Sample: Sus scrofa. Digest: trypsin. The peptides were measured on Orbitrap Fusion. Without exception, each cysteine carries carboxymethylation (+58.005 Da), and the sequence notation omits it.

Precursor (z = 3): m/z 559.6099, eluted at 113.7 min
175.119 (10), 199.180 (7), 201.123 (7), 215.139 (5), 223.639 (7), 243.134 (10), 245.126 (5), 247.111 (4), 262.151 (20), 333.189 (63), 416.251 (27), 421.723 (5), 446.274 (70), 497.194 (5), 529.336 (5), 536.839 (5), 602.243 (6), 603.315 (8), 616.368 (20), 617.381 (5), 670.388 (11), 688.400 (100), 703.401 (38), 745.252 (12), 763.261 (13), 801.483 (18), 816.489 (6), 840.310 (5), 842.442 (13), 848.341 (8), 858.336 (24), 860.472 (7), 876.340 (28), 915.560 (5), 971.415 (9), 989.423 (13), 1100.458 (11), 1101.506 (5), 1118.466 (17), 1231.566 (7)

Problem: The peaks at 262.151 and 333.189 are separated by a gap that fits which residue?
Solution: Gap of 71.038 observed, consistent with residue mass 71.037 for alanine (A).

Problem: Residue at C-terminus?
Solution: Arginine, i.e. R.

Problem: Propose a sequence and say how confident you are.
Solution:
1) GAGTDEACLIEILASR - 0.99

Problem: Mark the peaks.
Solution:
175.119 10 y1
199.180 7 unknown
201.123 7 unknown
215.139 5 int(IE-CO)
223.639 7 y4++
243.134 10 int(IE)
245.126 5 y2-NH3
247.111 4 unknown
262.151 20 y2
333.189 63 y3
416.251 27 unknown
421.723 5 unknown
446.274 70 y4
497.194 5 unknown
529.336 5 unknown
536.839 5 unknown
602.243 6 b7
603.315 8 unknown
616.368 20 unknown
617.381 5 unknown
670.388 11 y6-H2O
688.400 100 y6
703.401 38 unknown
745.252 12 b8-H2O
763.261 13 b8
801.483 18 y7
816.489 6 unknown
840.310 5 unknown
842.442 13 unknown
848.341 8 a9
858.336 24 b9-H2O
860.472 7 unknown
876.340 28 b9
915.560 5 unknown
971.415 9 b10-H2O
989.423 13 b10
1100.458 11 b11-H2O
1101.506 5 unknown
1118.466 17 b11
1231.566 7 b12
Another precursor seems to contribute: TPIGSFLGSLSSLPATK (3+, m/z 559.31): y4 416.25, y5 529.34, b6 603.32, y6 616.37, y7 703.40